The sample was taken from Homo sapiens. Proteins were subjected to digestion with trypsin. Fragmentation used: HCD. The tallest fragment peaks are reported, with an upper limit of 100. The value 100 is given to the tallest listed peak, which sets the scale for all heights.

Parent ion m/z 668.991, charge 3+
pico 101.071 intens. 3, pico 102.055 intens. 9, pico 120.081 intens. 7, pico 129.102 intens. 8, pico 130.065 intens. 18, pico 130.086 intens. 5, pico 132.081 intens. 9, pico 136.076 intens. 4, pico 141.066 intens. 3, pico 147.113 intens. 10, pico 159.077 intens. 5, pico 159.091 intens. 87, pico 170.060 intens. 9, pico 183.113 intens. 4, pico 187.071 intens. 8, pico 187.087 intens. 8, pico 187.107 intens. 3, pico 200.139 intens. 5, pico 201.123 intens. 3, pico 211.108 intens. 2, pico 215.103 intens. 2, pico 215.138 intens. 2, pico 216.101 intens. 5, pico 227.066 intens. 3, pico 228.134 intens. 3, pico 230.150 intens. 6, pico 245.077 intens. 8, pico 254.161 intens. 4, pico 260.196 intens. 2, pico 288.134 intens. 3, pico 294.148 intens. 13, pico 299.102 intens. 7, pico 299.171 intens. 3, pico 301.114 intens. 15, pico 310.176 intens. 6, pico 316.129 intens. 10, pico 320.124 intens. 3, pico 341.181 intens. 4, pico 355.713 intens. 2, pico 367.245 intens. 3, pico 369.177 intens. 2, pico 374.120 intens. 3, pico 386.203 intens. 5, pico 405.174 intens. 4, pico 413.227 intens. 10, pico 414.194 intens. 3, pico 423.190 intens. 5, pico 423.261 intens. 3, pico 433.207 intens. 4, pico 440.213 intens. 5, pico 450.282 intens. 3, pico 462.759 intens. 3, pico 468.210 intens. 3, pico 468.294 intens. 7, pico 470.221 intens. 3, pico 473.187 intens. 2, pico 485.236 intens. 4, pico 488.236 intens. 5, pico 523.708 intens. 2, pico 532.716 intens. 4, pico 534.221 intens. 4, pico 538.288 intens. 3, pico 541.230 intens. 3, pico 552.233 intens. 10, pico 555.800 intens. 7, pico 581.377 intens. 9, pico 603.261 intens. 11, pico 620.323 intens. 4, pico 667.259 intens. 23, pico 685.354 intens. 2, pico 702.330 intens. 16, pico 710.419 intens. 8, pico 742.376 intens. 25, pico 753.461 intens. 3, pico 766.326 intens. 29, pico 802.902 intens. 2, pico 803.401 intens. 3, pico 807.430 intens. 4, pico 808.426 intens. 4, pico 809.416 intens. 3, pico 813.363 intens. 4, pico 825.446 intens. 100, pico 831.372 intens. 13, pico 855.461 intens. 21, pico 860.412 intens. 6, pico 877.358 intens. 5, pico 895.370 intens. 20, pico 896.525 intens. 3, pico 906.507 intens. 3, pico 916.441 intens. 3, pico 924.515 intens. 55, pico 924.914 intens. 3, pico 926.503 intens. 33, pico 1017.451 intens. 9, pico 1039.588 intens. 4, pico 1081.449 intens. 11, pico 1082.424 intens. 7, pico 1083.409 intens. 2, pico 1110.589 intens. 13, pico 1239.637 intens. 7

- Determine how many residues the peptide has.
  Peptide length = 16 residues.

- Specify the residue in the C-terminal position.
  The residue is lysine (K).

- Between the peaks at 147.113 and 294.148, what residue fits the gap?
  Gap: 147.035 | Match: methionine (M) with oxidation | Residue mass: 147.035

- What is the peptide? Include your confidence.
  RPLTLEDVWEVDEEM[+15.9949]K (0.99)

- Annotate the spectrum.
  102.055 -> Imm-E; 129.102 -> y(1)-H2O; 130.086 -> y(1)-NH3; 147.113 -> y(1); 159.091 -> Imm-W; 187.107 -> DV-CO internal; 215.103 -> DV internal; 215.138 -> LT internal; 227.066 -> ED-H2O internal; 230.150 -> y(2)-CH4SO; 245.077 -> ED internal; 254.161 -> b(2); 288.134 -> WE-CO internal; 294.148 -> y(2); 316.129 -> WE internal; 355.713 -> b(6)^2; 367.245 -> b(3); 374.120 -> DEE internal; 413.227 -> b(7)^2; 423.190 -> y(3); 450.282 -> b(4)-H2O; 462.759 -> b(8)^2; 468.294 -> b(4); 473.187 -> EVDE internal; 488.236 -> y(4)-CH4SO; 532.716 -> y(8)-NH3^2; 534.221 -> y(4)-H2O; 541.230 -> y(8)^2; 552.233 -> y(4); 555.800 -> b(9)^2; 581.377 -> b(5); 603.261 -> y(5)-CH4SO; 620.323 -> b(10)^2; 667.259 -> y(5); 702.330 -> y(6)-CH4SO; 710.419 -> b(6); 766.326 -> y(6); 807.430 -> b(7)-H2O; 808.426 -> b(7)-NH3; 825.446 -> b(7); 831.372 -> y(7)-CH4SO; 877.358 -> y(7)-H2O; 895.370 -> y(7); 896.525 -> a(8); 906.507 -> b(8)-H2O; 924.515 -> b(8); 1017.451 -> y(8)-CH4SO; 1081.449 -> y(8); 1110.589 -> b(9); 1239.637 -> b(10)

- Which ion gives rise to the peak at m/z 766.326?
  m/z 766.326 is labelled y(6), which refers to the last 6 residues (VDEEMK), charge 1+.

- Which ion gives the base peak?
  The ion observed at m/z 825.446 is b(7). It represents the first 7 residues (RPLTLED), charge 1+.

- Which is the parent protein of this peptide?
  ATP-binding cassette sub-family C member 2 (ABCC2, Q92887), residues 219 to 234.